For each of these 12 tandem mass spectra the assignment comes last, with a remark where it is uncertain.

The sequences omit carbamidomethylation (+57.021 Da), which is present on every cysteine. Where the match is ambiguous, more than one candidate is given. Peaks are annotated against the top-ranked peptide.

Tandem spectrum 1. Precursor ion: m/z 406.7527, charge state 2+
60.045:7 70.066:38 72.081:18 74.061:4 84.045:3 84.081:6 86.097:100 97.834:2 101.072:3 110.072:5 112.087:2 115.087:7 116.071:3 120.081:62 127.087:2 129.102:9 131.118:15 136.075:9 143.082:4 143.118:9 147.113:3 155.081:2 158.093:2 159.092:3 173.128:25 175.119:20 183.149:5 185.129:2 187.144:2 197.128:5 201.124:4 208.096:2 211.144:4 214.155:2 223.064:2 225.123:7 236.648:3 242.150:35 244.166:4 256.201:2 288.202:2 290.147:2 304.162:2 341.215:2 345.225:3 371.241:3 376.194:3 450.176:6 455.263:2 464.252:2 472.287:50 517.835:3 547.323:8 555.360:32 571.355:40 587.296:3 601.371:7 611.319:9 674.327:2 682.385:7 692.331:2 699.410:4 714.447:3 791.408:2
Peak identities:
60.045,imm S
70.066,imm P
72.081,imm V
84.045,imm Q-NH3
86.097,imm L/I
101.072,imm Q
112.087,imm R-NH3
158.093,y1-NH3
173.128,internal SL-CO
175.119,y1
197.128,internal VP
201.124,internal SL
214.155,a2
225.123,b2-NH3
236.648,y4++
242.150,b2
288.202,y2
341.215,b3
455.263,y4-NH3
472.287,y4
571.355,y5
682.385,y6-NH3
699.410,y6
Sequence: LQVPSLR
Probability correct: 75%

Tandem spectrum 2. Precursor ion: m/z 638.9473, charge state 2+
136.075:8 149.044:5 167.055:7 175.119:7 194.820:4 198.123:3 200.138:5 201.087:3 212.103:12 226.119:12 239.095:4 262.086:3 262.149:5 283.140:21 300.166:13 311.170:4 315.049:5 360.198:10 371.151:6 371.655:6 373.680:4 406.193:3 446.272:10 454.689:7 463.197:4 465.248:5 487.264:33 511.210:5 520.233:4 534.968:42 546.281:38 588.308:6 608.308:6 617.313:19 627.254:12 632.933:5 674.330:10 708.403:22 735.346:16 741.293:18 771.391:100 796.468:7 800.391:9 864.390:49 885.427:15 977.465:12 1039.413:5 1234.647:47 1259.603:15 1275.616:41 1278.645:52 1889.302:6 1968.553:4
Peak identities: nothing assigned
Sequence: no reliable match

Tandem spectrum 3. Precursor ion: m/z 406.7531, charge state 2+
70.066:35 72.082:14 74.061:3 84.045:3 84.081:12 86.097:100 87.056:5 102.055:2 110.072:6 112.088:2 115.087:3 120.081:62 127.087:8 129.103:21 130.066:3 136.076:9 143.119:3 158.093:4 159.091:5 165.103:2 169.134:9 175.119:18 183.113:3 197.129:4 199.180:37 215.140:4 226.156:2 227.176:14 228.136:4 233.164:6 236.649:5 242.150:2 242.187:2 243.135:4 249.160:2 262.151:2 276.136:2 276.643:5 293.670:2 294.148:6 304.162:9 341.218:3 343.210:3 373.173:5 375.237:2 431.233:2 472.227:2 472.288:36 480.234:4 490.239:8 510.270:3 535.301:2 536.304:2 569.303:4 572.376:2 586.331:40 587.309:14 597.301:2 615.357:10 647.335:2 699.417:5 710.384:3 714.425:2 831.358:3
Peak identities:
70.066,imm P
86.097,imm L/I
87.056,imm N
112.088,imm R-NH3
158.093,y1-NH3
175.119,y1
199.180,a2
227.176,b2
228.136,y4-NH3++
236.649,y4++
262.151,y2
293.670,y5++
341.218,b3
375.237,y3
472.288,y4
569.303,y5-NH3
586.331,y5
699.417,y6
Sequence: LLNPLSR
Probability correct: 95%

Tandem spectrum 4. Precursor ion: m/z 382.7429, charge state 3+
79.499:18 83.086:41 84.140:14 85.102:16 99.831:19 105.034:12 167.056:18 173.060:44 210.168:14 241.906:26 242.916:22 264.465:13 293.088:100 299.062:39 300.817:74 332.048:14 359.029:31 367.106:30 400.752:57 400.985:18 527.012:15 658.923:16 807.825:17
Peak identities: nothing assigned
Sequence: none found

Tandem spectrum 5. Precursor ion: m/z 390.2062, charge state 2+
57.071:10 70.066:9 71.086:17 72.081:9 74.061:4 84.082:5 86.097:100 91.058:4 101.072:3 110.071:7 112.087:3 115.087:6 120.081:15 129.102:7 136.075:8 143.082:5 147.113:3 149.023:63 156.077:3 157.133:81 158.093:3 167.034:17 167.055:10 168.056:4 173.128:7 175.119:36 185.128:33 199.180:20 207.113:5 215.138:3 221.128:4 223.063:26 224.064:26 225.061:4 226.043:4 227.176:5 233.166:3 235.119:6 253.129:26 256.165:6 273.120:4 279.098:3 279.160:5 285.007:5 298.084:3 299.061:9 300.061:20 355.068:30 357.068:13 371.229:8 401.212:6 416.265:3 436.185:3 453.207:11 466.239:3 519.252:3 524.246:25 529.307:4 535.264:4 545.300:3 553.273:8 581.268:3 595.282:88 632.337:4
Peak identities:
86.097,imm L/I
112.087,imm R-NH3
115.087,internal AA-CO
136.075,imm Y
143.082,internal AA
157.133,a2
158.093,y1-NH3
175.119,y1
185.128,b2
256.165,b3
273.120,y2-NH3
279.098,internal YD
436.185,y3-NH3
453.207,y3
524.246,y4
595.282,y5
Sequence: ALAAYDR
Probability correct: 30%

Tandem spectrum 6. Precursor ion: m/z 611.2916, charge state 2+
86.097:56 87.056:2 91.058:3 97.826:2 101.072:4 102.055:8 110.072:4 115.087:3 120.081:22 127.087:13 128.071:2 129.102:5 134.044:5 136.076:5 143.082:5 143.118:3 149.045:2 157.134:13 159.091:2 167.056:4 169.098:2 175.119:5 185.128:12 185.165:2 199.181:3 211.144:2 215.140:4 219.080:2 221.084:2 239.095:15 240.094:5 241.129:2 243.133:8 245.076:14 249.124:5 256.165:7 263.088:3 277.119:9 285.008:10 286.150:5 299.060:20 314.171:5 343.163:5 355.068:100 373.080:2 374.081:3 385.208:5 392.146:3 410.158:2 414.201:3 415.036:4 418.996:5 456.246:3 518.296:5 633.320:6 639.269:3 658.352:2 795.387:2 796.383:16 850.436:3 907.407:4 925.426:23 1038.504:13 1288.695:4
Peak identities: nothing assigned
Sequence: unknown

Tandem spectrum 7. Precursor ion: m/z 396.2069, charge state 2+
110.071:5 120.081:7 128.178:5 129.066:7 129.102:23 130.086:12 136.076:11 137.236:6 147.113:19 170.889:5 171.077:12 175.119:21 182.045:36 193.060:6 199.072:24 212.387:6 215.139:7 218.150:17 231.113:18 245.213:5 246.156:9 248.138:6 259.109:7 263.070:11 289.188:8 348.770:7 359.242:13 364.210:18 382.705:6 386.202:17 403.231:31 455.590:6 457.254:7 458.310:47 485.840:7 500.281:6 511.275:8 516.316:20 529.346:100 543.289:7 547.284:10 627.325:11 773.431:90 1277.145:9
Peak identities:
175.119,y1
199.072,b2-CH4SO
246.156,y2
263.070,b2
359.242,y3
364.210,precursor-CH4SO++
458.310,y4
529.346,y5
Sequence: DM(+15.99)AVLAR
Probability correct: 90%

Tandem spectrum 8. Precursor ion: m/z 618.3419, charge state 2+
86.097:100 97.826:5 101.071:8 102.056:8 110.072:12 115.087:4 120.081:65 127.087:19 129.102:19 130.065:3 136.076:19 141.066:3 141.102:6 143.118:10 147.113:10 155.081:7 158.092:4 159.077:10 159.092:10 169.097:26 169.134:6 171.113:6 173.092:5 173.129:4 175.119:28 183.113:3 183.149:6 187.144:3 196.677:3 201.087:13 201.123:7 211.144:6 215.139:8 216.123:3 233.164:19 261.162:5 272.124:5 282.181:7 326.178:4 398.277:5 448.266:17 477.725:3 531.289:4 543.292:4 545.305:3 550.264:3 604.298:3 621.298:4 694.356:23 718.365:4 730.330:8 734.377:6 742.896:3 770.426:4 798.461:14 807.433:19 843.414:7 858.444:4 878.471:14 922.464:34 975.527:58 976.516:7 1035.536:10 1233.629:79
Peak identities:
86.097,imm L/I
101.071,imm Q
120.081,imm F
136.076,imm Y
141.102,internal PA-CO
158.092,y1-NH3
169.097,internal PA
175.119,y1
233.164,a2
261.162,b2
282.181,internal PAL
531.289,y4
694.356,y5
807.433,y6
878.471,y7
975.527,y8
Sequence: LFPALYQLDR
Probability correct: 90%

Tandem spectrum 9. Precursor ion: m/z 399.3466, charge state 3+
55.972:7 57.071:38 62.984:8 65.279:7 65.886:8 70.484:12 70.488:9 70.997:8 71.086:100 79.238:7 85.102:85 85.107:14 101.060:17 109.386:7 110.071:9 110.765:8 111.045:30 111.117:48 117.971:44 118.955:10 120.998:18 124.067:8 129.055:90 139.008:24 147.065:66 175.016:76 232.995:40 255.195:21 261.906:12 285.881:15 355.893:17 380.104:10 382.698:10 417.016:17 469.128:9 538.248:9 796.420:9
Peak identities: nothing assigned
Sequence: no confident match

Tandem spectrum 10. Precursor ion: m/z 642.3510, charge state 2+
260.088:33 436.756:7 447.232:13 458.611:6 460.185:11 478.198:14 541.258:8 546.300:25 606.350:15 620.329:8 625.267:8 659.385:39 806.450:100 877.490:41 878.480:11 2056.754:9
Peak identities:
546.300,y5
659.385,y6
Sequence: (-17.03)-QELGLTLSVANR
Probability correct: 60%

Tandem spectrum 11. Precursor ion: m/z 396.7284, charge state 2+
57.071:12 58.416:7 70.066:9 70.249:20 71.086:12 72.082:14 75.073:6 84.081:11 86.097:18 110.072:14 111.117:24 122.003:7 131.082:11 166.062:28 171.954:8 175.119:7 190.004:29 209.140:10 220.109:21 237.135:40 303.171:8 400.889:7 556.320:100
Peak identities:
70.066,imm P
72.082,imm V
86.097,imm L/I
110.072,imm H
175.119,y1
209.140,a2
237.135,b2
556.320,y5
Sequence: VHPNGIR
Probability correct: 30%

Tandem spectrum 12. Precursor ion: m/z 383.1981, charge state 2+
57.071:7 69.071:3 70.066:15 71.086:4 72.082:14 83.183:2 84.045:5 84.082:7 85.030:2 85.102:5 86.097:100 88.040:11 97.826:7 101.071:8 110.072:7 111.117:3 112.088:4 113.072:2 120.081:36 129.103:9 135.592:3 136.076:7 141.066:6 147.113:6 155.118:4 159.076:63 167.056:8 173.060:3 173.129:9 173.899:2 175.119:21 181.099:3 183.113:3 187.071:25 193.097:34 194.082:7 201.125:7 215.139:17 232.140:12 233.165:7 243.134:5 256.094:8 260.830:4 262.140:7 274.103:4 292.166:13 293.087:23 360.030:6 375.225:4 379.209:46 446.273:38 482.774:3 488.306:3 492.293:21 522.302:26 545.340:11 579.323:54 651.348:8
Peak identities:
86.097,imm L/I
88.040,a1
112.088,imm R-NH3
120.081,imm F
159.076,a2
173.129,internal SL-CO
175.119,y1
183.113,internal SL-H2O
187.071,b2
201.125,internal SL
232.140,y2
256.094,b3-H2O
274.103,b3
379.209,y3
492.293,y4
579.323,y5
Sequence: DASLFGR
Probability correct: 70%

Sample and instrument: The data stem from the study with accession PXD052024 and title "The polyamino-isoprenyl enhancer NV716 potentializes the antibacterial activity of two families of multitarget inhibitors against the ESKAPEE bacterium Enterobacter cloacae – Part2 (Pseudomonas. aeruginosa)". Sample from Pseudomonas aeruginosa BWHPSA046. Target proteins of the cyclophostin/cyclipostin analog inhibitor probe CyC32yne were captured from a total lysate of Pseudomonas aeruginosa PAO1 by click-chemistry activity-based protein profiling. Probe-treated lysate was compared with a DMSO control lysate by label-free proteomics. The peptides result from digestion with trypsin. The mass spectrometer was Q Exactive Plus. Where isotope peaks gave a fragment's charge, it was converted to its singly charged m/z.